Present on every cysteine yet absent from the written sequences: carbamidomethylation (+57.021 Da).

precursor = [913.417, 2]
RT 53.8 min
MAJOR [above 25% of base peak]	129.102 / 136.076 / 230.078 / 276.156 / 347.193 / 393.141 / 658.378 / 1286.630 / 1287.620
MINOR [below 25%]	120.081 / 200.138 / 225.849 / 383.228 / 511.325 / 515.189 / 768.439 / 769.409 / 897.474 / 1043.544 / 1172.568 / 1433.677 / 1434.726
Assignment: NDYFNEEQQPTLAKE, very high
PTMs: none
Molecular formula: C79H116N20O30
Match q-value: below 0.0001
Protein: Mitochondrial pyruvate carrier (LOC101252040, A0A3Q7IRM9)
Location: 95-109
Precursor neutral mass: 1824.819 Da
Residues whose order the peaks leave open: N1-D2, N5-E6, E7-Q9, P10-L12, K14-E15
Peak assignments:
imm(F)	120.081
imm(Y)	136.076
int(AK)	200.138
b2	230.078
y2	276.156
y3	347.193
int(PTLA)	383.228
b3	393.141
int(PTLAK)	511.325
y6	658.378
y7-NH3	769.409
y8-NH3	897.474
y9	1043.544
y11	1286.630

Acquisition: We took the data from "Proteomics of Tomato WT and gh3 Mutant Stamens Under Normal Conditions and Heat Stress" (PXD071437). The sample under study is from Solanum lycopersicum. Sample conditions: strain: Micro-Tom; material: stamens from 10 mm floral buds. Digestion: trypsin. The peptides were measured on Q Exactive.